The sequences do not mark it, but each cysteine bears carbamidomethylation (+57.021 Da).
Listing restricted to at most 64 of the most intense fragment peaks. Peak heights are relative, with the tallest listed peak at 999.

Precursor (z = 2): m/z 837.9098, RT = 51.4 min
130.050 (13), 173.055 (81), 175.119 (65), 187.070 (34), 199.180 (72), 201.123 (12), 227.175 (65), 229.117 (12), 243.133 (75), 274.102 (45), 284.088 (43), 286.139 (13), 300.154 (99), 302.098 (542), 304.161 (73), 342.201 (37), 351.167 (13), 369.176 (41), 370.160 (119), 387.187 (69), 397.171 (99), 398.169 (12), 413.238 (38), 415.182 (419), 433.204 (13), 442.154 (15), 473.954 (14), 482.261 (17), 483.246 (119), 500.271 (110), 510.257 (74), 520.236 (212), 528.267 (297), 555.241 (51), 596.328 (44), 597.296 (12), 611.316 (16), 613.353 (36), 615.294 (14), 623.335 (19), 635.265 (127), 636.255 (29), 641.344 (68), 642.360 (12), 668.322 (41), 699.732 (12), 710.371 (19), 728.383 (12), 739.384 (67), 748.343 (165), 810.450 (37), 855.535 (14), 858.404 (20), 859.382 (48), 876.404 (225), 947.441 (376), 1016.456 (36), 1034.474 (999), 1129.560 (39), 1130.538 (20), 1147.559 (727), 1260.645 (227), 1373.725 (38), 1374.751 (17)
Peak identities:
- y1, 175.119
- y2, 304.161
- y3, 433.204
- y4, 520.236
- y5, 635.265
- y6, 748.343
- y7, 876.404
- y8, 947.441
- y9, 1034.474
- y10, 1147.559
- y11, 1260.645
- y12, 1373.725
- b2, 173.055
- b3, 302.098
- b4, 415.182
- b5, 528.267
- b6, 641.344
- b7, 728.383
- y7-NH3, 859.382
- y9-H2O, 1016.456
- y10-NH3, 1130.538
- b3-H2O, 284.088
- b4-H2O, 397.171
- b5-H2O, 510.257
- b6-H2O, 623.335
- b7-H2O, 710.371
- a3, 274.102
- a4, 387.187
- a5, 500.271
- a6, 613.353
- int. GE, 187.070
- int. LL-CO, 199.180
- int. LS, 201.123
- int. LL, 227.175
- int. LD, 229.117
- int. EL, 243.133
- int. GEL, 300.154
- int. GELL, 413.238
Leading candidate: DGELLLSAQLDSEER (very strong, 99%)
Molecular formula: C69H115N19O29
Monoisotopic mass: 1673.8108 Da
Matched intensity: 87%
Protein: Growth/differentiation factor 10 (GDF10, P55107)
Residues the ladder does not order: D1-G2

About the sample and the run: Sampled organism(s): Homo sapiens. The digest was prepared with trypsin. The method of fragmentation was HCD.